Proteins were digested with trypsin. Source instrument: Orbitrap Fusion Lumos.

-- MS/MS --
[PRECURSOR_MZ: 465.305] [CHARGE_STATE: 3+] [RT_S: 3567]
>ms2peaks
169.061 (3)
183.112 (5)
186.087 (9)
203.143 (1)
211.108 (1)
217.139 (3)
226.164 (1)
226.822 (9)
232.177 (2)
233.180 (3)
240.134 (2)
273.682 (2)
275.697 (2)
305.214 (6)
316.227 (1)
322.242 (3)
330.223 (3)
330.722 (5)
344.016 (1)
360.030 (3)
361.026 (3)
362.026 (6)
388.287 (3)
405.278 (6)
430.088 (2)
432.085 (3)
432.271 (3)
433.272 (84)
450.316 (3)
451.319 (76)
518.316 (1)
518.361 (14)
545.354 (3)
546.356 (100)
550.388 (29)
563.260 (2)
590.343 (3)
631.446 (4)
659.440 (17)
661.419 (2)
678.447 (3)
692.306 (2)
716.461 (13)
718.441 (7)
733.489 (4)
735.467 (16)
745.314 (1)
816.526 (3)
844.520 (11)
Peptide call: [+304.2071]-QLIGQVK[+304.2071]
Assignment confidence: 65%
Could also be: [+304.2071]-QILGQVK[+304.2071] [30%]
Mass alone cannot separate the I and L versions.
Neutral mass: 1392.893 Da
What each peak is, taking the likeliest candidate:
186.09: int(GQ)
226.16: y1^2+
275.70: y2^2+
305.21: cleaved tag
405.28: a1
433.27: b1
451.32: y1
518.36: a2
546.36: b2
550.39: y2
631.45: a3
659.44: b3
661.42: y3-NH3
678.45: y3
716.46: b4
718.44: y4-NH3
735.47: y4
816.53: a5
844.52: b5